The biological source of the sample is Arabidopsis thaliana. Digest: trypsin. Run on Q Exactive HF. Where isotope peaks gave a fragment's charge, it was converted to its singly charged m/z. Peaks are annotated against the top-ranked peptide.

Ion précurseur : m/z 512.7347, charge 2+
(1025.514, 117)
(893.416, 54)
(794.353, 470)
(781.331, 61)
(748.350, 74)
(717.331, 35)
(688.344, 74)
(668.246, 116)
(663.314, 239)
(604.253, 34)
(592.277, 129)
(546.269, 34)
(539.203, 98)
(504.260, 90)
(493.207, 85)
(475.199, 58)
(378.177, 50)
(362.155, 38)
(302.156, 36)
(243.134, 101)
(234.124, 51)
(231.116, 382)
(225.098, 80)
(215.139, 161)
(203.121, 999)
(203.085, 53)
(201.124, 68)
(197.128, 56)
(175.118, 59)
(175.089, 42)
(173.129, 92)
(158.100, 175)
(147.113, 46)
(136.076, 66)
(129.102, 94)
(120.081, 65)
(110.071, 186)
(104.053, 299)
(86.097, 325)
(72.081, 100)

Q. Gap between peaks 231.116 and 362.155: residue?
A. Measured gap 131.039 versus residue mass 131.040: a match to methionine (M).

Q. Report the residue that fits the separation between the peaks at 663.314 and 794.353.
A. The distance between the peaks is 131.039, which fits the residue mass of methionine (M), 131.040.

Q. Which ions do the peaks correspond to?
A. imm(V) at 72.08, imm(M) at 104.05, y1-H2O at 129.10, y1 at 147.11, internal MA-CO at 175.09, y2-NH3 at 201.12, internal MA at 203.09, a2 at 203.12, b2 at 231.12, b3 at 362.16, y3 at 378.18, y4-H2O at 475.20, y4 at 493.21, y5 at 592.28, y6 at 663.31, y7 at 794.35, y8 at 893.42

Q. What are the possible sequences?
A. MVMAVS[Formyl]C[Carbamidomethyl]AK
Conf.: highly likely